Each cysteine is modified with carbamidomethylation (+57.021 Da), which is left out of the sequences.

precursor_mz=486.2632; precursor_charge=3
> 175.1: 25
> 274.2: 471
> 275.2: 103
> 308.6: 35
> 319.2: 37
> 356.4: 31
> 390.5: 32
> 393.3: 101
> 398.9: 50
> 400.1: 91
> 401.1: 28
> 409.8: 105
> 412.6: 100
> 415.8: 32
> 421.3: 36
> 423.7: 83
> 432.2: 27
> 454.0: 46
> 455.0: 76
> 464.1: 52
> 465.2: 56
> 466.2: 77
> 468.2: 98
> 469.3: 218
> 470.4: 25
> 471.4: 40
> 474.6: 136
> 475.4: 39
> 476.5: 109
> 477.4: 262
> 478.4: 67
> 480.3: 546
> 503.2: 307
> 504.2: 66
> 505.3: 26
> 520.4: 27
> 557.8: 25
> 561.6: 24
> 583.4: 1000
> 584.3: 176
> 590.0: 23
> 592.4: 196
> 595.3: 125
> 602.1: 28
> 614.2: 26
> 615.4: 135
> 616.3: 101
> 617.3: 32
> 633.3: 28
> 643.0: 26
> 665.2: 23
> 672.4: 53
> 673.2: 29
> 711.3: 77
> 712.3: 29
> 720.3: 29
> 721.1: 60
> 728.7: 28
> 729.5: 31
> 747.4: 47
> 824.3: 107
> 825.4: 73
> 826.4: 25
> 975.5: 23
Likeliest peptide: QVDKEQLINDVR 99%
Mods: none; Mass error: -0.3 ppm; Backbone bonds with an ion: 7 of 11; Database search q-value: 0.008; Protein: 6-phosphogluconate dehydrogenase, decarboxylating (KP509_32G075900, A0A8T2QV89); Location: 322-333; Organism: Ceratopteris richardii; Observed mass: 1455.768 Da; Order taken from the database: Q1-V2, E5-Q6, N9-D10
Interpreted peaks:
> 175.1: 25 [y1]
> 274.2: 471 [y2]
> 275.2: 103 [unassigned]
> 308.6: 35 [unassigned]
> 319.2: 37 [unassigned]
> 356.4: 31 [unassigned]
> 390.5: 32 [unassigned]
> 393.3: 101 [unassigned]
> 398.9: 50 [unassigned]
> 400.1: 91 [unassigned]
> 401.1: 28 [unassigned]
> 409.8: 105 [unassigned]
> 412.6: 100 [b7-H2O²⁺ or b7-NH3²⁺]
> 415.8: 32 [unassigned]
> 421.3: 36 [unassigned]
> 423.7: 83 [unassigned]
> 432.2: 27 [unassigned]
> 454.0: 46 [unassigned]
> 455.0: 76 [unassigned]
> 464.1: 52 [unassigned]
> 465.2: 56 [unassigned]
> 466.2: 77 [unassigned]
> 468.2: 98 [unassigned]
> 469.3: 218 [unassigned]
> 470.4: 25 [unassigned]
> 471.4: 40 [b4]
> 474.6: 136 [unassigned]
> 475.4: 39 [unassigned]
> 476.5: 109 [unassigned]
> 477.4: 262 [unassigned]
> 478.4: 67 [unassigned]
> 480.3: 546 [precursor-H2O³⁺]
> 503.2: 307 [y4]
> 504.2: 66 [y4+i]
> 505.3: 26 [unassigned]
> 520.4: 27 [unassigned]
> 557.8: 25 [y9²⁺]
> 561.6: 24 [unassigned]
> 583.4: 1000 [b10-H2O²⁺]
> 584.3: 176 [unassigned]
> 590.0: 23 [unassigned]
> 592.4: 196 [b10²⁺]
> 595.3: 125 [unassigned]
> 602.1: 28 [unassigned]
> 614.2: 26 [unassigned]
> 615.4: 135 [y10²⁺]
> 616.3: 101 [unassigned]
> 617.3: 32 [unassigned]
> 633.3: 28 [unassigned]
> 643.0: 26 [unassigned]
> 665.2: 23 [unassigned]
> 672.4: 53 [unassigned]
> 673.2: 29 [unassigned]
> 711.3: 77 [unassigned]
> 712.3: 29 [unassigned]
> 720.3: 29 [unassigned]
> 721.1: 60 [unassigned]
> 728.7: 28 [unassigned]
> 729.5: 31 [y6]
> 747.4: 47 [unassigned]
> 824.3: 107 [unassigned]
> 825.4: 73 [unassigned]
> 826.4: 25 [unassigned]
> 975.5: 23 [unassigned]

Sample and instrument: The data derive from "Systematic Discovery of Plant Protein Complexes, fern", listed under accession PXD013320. The origin of the sample is Ceratopteris richardii. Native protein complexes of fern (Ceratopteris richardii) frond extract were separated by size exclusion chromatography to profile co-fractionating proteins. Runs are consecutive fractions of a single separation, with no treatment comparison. The sample: run type: fraction series; material: frond extract; extract: native extract, size exclusion chromatography. The enzyme used for digestion was trypsin. The instrument used was Orbitrap Fusion. Fragment tolerance: 0.5 m/z.